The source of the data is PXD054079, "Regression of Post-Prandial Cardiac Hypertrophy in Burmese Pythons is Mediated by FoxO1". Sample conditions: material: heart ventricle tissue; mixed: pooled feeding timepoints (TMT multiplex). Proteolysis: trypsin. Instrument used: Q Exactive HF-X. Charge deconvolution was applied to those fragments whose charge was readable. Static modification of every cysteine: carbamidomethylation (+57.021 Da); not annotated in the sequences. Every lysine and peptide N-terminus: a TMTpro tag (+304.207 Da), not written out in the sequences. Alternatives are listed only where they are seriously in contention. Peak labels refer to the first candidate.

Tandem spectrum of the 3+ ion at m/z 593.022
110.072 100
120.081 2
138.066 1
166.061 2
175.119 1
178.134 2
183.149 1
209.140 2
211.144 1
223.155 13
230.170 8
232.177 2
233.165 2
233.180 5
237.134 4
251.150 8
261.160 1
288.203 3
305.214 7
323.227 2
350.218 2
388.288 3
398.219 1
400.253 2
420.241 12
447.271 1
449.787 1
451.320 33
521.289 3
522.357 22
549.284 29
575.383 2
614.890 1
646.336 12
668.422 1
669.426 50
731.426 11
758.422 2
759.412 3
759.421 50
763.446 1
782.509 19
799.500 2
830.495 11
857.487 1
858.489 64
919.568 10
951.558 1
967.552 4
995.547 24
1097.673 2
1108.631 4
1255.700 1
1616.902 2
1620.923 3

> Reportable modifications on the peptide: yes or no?
No, none to report.

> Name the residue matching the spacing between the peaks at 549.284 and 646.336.
The two peaks differ by 97.052; this matches proline (P), residue mass 97.053.

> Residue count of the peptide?
Its length is 10 residues.

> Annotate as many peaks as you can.
110.072 [imm H], 120.081 [imm F], 183.149 [int. PL-CO], 209.140 [int. VH-CO], 211.144 [int. PL], 223.155 [int. HI-CO], 233.165 [int. IF-CO], 237.134 [int. VH], 251.150 [int. HI], 261.160 [int. IF], 305.214 [intact tag], 350.218 [int. LVH], 398.219 [int. HIF], 420.241 [b1], 447.271 [int. PLVH], 451.320 [y1], 521.289 [a2], 522.357 [y2], 549.284 [b2], 614.890 [y8 2+], 646.336 [b3], 669.426 [y3], 731.426 [a4], 759.421 [b4], 782.509 [y4], 830.495 [a5], 858.489 [b5], 919.568 [y5], 967.552 [a6], 995.547 [b6], 1108.631 [b7], 1255.700 [b8]

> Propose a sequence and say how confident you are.
* DEPLVHIFAK (0.99)